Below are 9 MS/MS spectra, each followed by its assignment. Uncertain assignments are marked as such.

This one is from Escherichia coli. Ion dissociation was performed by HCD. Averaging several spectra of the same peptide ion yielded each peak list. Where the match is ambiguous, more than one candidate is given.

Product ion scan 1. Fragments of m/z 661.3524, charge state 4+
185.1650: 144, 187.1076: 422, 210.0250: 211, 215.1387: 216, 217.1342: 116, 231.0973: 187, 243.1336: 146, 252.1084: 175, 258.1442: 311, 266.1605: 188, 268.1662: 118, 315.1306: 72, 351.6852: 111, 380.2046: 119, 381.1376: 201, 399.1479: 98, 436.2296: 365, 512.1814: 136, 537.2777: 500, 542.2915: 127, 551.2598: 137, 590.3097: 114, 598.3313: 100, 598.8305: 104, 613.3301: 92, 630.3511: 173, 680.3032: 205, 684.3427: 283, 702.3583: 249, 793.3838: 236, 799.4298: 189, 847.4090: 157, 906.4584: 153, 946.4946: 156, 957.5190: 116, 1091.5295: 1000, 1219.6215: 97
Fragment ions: b2 at 187.1076, internal-NH at 252.1084, b3 at 258.1442, internal-HK at 266.1605, internal-GEQ at 315.1306, internal-NHK at 380.2046, y4 at 436.2296, y5 at 537.2777, y6 at 684.3427, b8 at 799.4298, y7 at 847.4090, b9 at 946.4946, y9 at 1091.5295, y10 at 1219.6215
Match: SVAVKGEQFLINHKPFYFTGFGR [fairly confident]
Chemical formula: C126H184N32O31

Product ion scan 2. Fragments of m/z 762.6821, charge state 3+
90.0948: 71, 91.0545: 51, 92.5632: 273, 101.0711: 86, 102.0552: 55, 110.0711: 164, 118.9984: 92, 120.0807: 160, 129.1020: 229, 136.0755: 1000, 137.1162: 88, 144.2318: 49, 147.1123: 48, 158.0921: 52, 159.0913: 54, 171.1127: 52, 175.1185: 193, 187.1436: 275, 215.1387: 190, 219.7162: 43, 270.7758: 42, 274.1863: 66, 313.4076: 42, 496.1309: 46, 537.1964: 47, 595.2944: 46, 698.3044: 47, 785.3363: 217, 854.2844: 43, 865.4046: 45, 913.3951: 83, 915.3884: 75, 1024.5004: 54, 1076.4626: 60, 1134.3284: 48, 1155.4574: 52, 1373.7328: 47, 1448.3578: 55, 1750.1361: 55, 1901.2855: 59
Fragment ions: Imm-Q at 101.0711, Imm-Y at 136.0755, y1-NH3 at 158.0921, Imm-W at 159.0913, y1 at 175.1185, a2 at 187.1436, b2 at 215.1387, y4 at 595.2944, y5 at 698.3044, y6 at 785.3363, y7 at 913.3951, y8 at 1076.4626
Match: TLVKDGQSYSMYQSCWAYR [fairly confident]
Chemical formula: C101H148N26O31S2

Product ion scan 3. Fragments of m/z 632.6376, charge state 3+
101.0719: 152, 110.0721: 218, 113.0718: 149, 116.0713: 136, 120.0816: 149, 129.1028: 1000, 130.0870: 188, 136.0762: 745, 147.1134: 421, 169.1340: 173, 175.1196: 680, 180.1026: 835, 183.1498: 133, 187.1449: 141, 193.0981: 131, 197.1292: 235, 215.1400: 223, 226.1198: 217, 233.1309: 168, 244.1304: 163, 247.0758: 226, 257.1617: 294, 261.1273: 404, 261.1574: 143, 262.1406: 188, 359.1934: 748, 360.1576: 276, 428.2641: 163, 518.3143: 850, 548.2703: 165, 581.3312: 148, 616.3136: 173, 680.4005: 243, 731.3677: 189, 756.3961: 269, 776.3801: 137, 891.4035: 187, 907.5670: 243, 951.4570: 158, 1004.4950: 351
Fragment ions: Imm-Y at 136.0762, y1 at 175.1196, y4 at 428.2641, y7 at 731.3677, y15²⁺ at 776.3801, y9 at 951.4570
Match: TENTIETGVGYSTDVGPR [fairly confident]
Chemical formula: C79H126N22O32

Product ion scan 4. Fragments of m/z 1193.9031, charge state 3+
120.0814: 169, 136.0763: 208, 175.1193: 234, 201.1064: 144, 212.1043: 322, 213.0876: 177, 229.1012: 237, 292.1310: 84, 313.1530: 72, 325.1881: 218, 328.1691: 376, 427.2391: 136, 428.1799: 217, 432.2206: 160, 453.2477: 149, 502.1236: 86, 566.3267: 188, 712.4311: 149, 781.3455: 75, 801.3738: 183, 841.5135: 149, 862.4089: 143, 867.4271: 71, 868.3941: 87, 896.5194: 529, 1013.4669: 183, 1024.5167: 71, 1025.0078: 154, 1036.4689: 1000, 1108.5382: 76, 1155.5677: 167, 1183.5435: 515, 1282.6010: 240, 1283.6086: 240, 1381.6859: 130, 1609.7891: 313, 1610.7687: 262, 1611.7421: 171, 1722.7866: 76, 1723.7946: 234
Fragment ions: Imm-F at 120.0814, Imm-Y at 136.0763, y1 at 175.1193, internal-PM-CO at 201.1064, internal-NP at 212.1043, b2-H2O at 213.0876, internal-PM at 229.1012, internal-YQ at 292.1310, internal-PSQ at 313.1530, internal-PMV at 328.1691, internal-PMVV at 427.2391, internal-PSQD at 428.1799, y3 at 432.2206, y6 at 781.3455, b8-NH3 at 867.4271, y7 at 868.3941, b9 at 1013.4669, y9 at 1036.4689, b10-H2O at 1108.5382, y10 at 1183.5435, y11 at 1282.6010, y11 13C at 1283.6086, y12 at 1381.6859, y14 at 1609.7891, y14 13C at 1610.7687
Match: TEPSQDLLELVQNPDYQPMVVFPASYADEQR [fairly confident]
Chemical formula: C158H239N39O54S

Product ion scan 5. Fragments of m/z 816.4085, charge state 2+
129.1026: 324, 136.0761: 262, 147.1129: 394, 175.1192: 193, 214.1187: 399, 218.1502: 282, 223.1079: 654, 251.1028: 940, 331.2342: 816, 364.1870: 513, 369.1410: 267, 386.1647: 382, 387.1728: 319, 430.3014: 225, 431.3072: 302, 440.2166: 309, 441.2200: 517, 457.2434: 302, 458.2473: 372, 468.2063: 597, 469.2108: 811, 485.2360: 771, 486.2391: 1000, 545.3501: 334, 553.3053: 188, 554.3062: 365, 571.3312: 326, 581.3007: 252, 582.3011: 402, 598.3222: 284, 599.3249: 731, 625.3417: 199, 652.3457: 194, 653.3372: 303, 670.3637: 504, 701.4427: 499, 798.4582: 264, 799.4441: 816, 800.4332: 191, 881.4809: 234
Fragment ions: y1-H2O at 129.1026, Imm-Y at 136.0761, y1 at 147.1129, a2 at 223.1079, b2 at 251.1028, b3 at 364.1870, y8 at 881.4809
Match: SYIMQQTALQASYK [fairly confident]
Chemical formula: C72H114N18O23S

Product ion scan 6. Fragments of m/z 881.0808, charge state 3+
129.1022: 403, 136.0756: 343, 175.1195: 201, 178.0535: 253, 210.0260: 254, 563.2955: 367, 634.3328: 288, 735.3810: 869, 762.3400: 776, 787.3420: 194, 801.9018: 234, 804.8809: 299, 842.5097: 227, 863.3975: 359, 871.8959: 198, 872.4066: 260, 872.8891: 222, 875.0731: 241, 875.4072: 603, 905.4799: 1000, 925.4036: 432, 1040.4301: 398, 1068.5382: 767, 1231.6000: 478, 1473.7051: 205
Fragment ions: Imm-Y at 136.0756, y1 at 175.1195, y5 at 563.2955, y6 at 634.3328, y7 at 735.3810, b8 at 762.3400, b14²⁺ at 787.3420, precursor-H2O³⁺ at 875.0731, precursor-NH3³⁺ at 875.4072, y9 at 905.4799, b9 at 925.4036, b10 at 1040.4301, y13 at 1473.7051
Match: SRTASSGDYN(+0.98)KNQYYGITAGPAYR [leaning] / SRTASSGDYNKN(+0.98)QYYGITAGPAYR [doubtful]

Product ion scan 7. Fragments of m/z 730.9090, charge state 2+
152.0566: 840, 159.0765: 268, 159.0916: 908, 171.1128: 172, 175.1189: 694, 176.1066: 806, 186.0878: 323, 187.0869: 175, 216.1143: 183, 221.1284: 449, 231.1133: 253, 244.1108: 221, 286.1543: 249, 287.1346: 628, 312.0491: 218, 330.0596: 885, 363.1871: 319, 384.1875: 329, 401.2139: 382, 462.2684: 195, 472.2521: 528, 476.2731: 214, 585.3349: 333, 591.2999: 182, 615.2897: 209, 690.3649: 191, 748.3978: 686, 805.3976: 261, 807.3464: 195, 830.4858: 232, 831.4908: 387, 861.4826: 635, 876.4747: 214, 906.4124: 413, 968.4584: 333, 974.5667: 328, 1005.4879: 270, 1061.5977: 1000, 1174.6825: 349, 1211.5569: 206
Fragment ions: b2 at 159.0765, y1 at 175.1189, internal-GQ at 186.0878, y2-H2O at 286.1543, b3 at 287.1346, y3-NH3 at 384.1875, y3 at 401.2139, y4 at 472.2521, y5 at 585.3349, y6 at 748.3978, y7 at 861.4826, b8 at 876.4747, y8 at 974.5667, y9 at 1061.5977, y10 at 1174.6825
Match: TGQISLLYIAPER [confident]
Chemical formula: C66H109N17O20

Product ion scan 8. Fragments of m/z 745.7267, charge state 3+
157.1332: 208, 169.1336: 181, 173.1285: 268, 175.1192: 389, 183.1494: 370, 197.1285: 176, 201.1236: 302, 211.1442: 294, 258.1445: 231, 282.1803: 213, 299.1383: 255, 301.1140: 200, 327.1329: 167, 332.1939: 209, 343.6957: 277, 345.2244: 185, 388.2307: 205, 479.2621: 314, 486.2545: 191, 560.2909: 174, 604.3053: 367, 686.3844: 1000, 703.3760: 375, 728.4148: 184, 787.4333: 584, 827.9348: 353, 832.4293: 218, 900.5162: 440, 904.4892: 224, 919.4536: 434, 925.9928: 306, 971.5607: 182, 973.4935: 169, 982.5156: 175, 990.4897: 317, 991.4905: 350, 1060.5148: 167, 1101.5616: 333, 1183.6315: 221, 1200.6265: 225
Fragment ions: y1 at 175.1192, b3 at 258.1445, y6²⁺ at 343.6957, y6 at 686.3844, y7 at 787.4333, y8 at 900.5162, y9 at 971.5607, b12 at 1101.5616
Match: TGVSPVFAGGVEYAITPEIATR [fairly confident]
Chemical formula: C101H159N25O32

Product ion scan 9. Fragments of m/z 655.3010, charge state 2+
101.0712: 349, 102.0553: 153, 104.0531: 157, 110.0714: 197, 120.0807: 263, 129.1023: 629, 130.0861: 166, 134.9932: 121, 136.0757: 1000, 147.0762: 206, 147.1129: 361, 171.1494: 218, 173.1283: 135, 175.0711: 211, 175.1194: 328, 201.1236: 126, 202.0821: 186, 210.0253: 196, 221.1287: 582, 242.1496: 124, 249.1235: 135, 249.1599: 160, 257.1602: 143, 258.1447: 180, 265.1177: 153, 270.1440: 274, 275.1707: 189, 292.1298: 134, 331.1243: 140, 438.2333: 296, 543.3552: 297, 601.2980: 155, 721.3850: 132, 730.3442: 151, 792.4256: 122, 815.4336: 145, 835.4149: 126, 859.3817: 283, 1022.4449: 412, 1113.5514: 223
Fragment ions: Imm-Q at 101.0712, Imm-E at 102.0553, y1-H2O at 129.1023, y1-NH3 at 130.0861, Imm-Y at 136.0757, a2 at 147.0762, y1 at 147.1129, internal-SI-CO at 173.1283, b2 at 175.0711, internal-SI at 201.1236, y2-H2O at 257.1602, y2-NH3 at 258.1447, b3-H2O at 270.1440, y2 at 275.1707, internal-YQ at 292.1298, y3 at 438.2333, y4 at 601.2980, y5 at 730.3442, y6 at 859.3817, y7 at 1022.4449
Match: SSIYEEYYQK [confident]
Chemical formula: C60H84N12O21